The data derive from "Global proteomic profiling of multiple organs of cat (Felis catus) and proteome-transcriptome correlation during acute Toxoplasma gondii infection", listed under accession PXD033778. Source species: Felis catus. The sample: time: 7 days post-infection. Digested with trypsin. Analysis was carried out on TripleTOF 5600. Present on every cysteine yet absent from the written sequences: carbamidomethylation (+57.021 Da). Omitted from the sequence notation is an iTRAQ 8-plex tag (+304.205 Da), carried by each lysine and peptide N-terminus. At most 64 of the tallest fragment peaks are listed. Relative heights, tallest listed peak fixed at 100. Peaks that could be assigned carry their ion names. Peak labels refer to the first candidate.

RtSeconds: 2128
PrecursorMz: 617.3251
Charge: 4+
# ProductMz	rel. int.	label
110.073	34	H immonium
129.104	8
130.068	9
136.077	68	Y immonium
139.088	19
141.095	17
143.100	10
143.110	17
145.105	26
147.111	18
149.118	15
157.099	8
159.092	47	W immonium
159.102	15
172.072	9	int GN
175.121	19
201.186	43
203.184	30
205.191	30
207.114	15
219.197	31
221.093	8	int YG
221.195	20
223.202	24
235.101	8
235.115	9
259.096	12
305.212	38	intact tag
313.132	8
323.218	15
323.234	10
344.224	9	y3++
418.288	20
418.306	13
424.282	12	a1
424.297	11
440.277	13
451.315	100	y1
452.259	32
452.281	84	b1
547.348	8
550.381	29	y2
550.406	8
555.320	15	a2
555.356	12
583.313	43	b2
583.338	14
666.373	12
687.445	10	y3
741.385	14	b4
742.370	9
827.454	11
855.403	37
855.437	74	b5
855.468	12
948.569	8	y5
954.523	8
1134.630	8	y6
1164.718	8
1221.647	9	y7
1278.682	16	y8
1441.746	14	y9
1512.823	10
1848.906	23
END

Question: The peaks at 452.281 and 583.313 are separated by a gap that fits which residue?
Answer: The spacing of 131.032 matches methionine (M), whose residue mass is 131.040.

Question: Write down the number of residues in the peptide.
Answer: 16 residues long.

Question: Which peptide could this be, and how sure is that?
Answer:
- FMTGNVAYGSWFNHVK: 99%

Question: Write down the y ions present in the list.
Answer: y1, y2, y3, y5, y6, y7, y8 and y9.

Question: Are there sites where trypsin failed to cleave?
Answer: Zero.

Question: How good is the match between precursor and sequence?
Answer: The mass error is -2.5 ppm, as the calculated m/z is 617.3267.

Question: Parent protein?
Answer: Sulfotransferase (SULT1B1, M3W895), residues 163 to 178.